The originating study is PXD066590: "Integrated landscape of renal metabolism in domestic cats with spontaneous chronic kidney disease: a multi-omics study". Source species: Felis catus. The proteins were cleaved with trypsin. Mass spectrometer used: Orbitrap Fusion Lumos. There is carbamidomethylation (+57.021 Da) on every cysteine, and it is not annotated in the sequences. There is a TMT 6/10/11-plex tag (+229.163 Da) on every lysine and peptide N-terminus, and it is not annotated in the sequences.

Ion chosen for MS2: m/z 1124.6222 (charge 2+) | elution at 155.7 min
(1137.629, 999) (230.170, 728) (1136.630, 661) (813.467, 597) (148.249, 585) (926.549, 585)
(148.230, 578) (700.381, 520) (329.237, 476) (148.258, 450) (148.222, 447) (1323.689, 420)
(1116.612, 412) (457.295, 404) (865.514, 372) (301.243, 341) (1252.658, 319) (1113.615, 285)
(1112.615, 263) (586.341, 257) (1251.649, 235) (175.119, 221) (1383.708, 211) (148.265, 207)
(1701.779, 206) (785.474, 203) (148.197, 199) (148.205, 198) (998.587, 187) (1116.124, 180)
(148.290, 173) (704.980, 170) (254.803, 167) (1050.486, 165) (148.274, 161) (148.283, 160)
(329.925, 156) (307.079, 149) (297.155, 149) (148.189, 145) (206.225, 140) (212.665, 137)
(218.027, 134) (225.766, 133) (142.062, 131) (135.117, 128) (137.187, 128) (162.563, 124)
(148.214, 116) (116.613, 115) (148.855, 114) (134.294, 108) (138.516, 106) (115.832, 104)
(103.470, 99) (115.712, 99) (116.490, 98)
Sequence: VQENLLAN[Deamidated]GVDLVTYITR
Certainty: 0.98
PTMs: deamidation on N8
Monoisotopic mass: 2247.2314 Da
Precursor mass error: -0.7 ppm
Intensity explained: 42%
Bond coverage: 10 of 17
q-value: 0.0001
Protein match: V-type proton ATPase subunit C (ATP6V1C1, A0ABI7Y5Y2)
Observed mass: 2247.230 Da
Assignments:
(1137.629, 999) [?] (230.170, 728) [intact tag] (1136.630, 661) [y10] (813.467, 597) [b5] (148.249, 585) [?] (926.549, 585) [b6]
(148.230, 578) [?] (700.381, 520) [b4] (329.237, 476) [b1] (148.258, 450) [?] (148.222, 447) [?] (1323.689, 420) [?]
(1116.612, 412) [?] (457.295, 404) [b2] (865.514, 372) [y7] (301.243, 341) [a1] (1252.658, 319) [y11 isotope] (1113.615, 285) [b8 isotope]
(1112.615, 263) [b8] (586.341, 257) [b3] (1251.649, 235) [y11] (175.119, 221) [y1] (1383.708, 211) [?] (148.265, 207) [?]
(1701.779, 206) [?] (785.474, 203) [a5] (148.197, 199) [?] (148.205, 198) [?] (998.587, 187) [?] (1116.124, 180) [?]
(148.290, 173) [?] (704.980, 170) [?] (254.803, 167) [?] (1050.486, 165) [?] (148.274, 161) [?] (148.283, 160) [?]
(329.925, 156) [?] (307.079, 149) [?] (297.155, 149) [?] (148.189, 145) [?] (206.225, 140) [?] (212.665, 137) [?]
(218.027, 134) [?] (225.766, 133) [?] (142.062, 131) [?] (135.117, 128) [?] (137.187, 128) [?] (162.563, 124) [?]
(148.214, 116) [?] (116.613, 115) [?] (148.855, 114) [?] (134.294, 108) [?] (138.516, 106) [?] (115.832, 104) [?]
(103.470, 99) [?] (115.712, 99) [?] (116.490, 98) [?]